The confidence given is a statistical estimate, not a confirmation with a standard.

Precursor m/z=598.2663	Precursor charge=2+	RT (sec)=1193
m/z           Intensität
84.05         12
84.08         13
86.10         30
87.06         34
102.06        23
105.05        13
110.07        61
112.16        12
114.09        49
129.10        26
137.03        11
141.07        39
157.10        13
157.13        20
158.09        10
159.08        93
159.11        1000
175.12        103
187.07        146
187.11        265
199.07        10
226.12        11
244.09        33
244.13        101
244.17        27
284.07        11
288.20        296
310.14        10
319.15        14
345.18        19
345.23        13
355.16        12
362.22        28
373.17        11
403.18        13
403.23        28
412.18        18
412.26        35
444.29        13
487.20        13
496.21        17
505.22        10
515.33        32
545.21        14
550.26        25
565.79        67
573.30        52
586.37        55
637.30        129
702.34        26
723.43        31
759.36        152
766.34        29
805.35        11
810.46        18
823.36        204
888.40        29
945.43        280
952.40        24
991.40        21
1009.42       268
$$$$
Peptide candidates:
1) SVGEGESM[+15.9949]DIR [confident]
Precursor mass error: -0.5 ppm; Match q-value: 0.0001; Protein match: Cell shape-determining protein MreB (mreB, Q2RFY6); Location: 218-228; Observed mass: 1194.518 Da
Assignments:
84.05: imm. E-H2O
86.10: imm. L/I
102.06: imm. E
129.10: VG-CO internal
157.10: VG internal
158.09: y1-NH3
159.08: GE-CO internal
159.11: a2
175.12: y1
187.07: GE internal
187.11: b2
226.12: b3-H2O
244.09: GEG internal
244.13: b3
288.20: y2
310.14: y5-H2O++
319.15: y5++
345.18: a4
355.16: b4-H2O
373.17: b4
403.18: y7-H2O++
403.23: y3
412.18: y7++
496.21: y9-H2O++
505.22: y9++
550.26: y4
573.30: y5-CH4SO
637.30: y5
702.34: y6-CH4SO
759.36: y7-CH4SO
766.34: y6
805.35: y7-H2O
823.36: y7
888.40: y8-CH4SO
945.43: y9-CH4SO
952.40: y8
1009.42: y9

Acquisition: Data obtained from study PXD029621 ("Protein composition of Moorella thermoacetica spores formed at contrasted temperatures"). Sample: Moorella thermoacetica ATCC 39073. Sample conditions: strain: ATCC 39073; material: spores; treatment: sporulation at 55 °C; medium: meat liver agar; extract: total spore protein extract. The proteins underwent trypsin digestion. Instrument: Exactive Plus (fragmentation by HCD).